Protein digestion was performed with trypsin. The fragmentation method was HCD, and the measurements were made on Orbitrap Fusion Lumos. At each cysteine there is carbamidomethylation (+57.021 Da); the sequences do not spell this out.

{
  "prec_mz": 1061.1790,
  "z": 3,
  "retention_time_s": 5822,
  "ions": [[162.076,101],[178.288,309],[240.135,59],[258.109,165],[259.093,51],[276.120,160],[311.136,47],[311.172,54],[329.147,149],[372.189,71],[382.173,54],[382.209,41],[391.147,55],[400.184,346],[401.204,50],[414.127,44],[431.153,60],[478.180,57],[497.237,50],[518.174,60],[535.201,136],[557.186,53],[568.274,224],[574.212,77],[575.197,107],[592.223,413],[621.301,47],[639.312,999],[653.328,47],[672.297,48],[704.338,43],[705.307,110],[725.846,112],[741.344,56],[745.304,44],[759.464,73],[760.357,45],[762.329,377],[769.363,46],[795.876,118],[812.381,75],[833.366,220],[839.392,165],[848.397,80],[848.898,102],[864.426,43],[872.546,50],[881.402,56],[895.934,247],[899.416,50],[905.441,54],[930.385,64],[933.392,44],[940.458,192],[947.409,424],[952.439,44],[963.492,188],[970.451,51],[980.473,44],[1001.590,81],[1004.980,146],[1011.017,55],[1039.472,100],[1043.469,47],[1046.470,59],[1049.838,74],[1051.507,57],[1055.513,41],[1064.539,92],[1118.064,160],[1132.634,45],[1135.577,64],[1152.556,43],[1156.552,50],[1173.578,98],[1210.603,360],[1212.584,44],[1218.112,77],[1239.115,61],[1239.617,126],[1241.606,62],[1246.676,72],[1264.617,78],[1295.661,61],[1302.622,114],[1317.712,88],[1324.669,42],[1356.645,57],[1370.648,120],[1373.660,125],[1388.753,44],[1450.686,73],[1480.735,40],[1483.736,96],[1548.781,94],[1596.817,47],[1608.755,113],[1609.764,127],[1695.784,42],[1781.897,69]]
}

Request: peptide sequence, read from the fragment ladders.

Precursor (3+) at m/z 1061.1790: neutral mass 3180.515 Da.

Take water plus a proton (19.018) as the start and read the y series from the C-terminus:
y1 162.076: +143.058 = E(+14.02)
y2 276.120: +114.044 = N
y3 391.147: +115.027 = D
y4 478.180: +87.033 = S
y5 535.201: +57.021 = G
y6 592.223: +57.022 = G
y7 705.307: +113.084 = L/I
y8 762.329: +57.022 = G
y9 833.366: +71.037 = A
y10 947.409: +114.043 = N
y12 1173.578: +226.169 = a mass that would fit L/I + L/I
y13 1302.622: +129.044 = E
y14 1373.660: +71.038 = A
Beyond the last y ion, up to the whole peptide (MH+): 1807.86 = a gap, not read here

In the b series, reading runs from the N-terminus and begins at a proton (1.007):
b? 329.147: +328.140 = a gap, not read here
b? 400.184: +71.037 = A
b? 497.237: +97.053 = P
b? 568.274: +71.037 = A
b? 639.312: +71.038 = A
b? 864.426: +225.114 = tentatively P + Q, order unknown
b? 963.492: +99.066 = V
b? 1064.539: +101.047 = T
b? 1135.577: +71.038 = A
b? 1264.617: +129.040 = E
b? 1450.686: +186.069 = tentatively W, or A + D, or E + G, order unknown
b? 1608.755: +158.069 = tentatively A + S, or G + T, order unknown
b? 1695.784: +87.029 = S

Joining the ladders at b 1695.784 and y 1373.660: 113.09 = L/I

Partial sequence: [328.140 Da]APAA[225.114 Da]VTAE[186.069 Da][158.069 Da]SLAE[226.169 Da]NAGLGGSDNE(me). Leu and Ile weigh the same, so both are written L.

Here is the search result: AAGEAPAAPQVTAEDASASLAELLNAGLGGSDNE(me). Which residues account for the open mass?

328.140 = AAGE (calculated 328.138)
225.114 = PQ (calculated 225.111)
186.069 = DA (calculated 186.064)
158.069 = SA (calculated 158.069)
226.169 = LL (calculated 226.168)
Whole peptide: calculated 3180.506 Da, measured 3180.515.

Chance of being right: 90%
Fragment ions: 162.076 (y1), 276.120 (y2), 391.147 (y3), 478.180 (y4), 535.201 (y5), 592.223 (y6), 705.307 (y7), 762.329 (y8), 833.366 (y9), 947.409 (y10), 1173.578 (y12), 1302.622 (y13), 1373.660 (y14), 329.147 (b4), 400.184 (b5), 497.237 (b6), 568.274 (b7), 639.312 (b8), 864.426 (b10), 963.492 (b11), 1064.539 (b12), 1135.577 (b13), 1264.617 (b14), 1450.686 (b16), 1608.755 (b18), 1695.784 (b19), 258.109 (y2-H2O), 259.093 (y2-NH3), 518.174 (y5-NH3), 574.212 (y6-H2O), 575.197 (y6-NH3), 745.304 (y8-NH3), 930.385 (y10-NH3), 1043.469 (y11-NH3), 1156.552 (y12-NH3), 311.136 (b4-H2O), 382.173 (b5-H2O), 621.301 (b8-H2O), 372.189 (a5), 1055.513 (parent-NH3(3+)), 240.135 (internal APA), 311.172 (internal APAA), 401.204 (internal VTAE), 1609.764 (b18 iso1)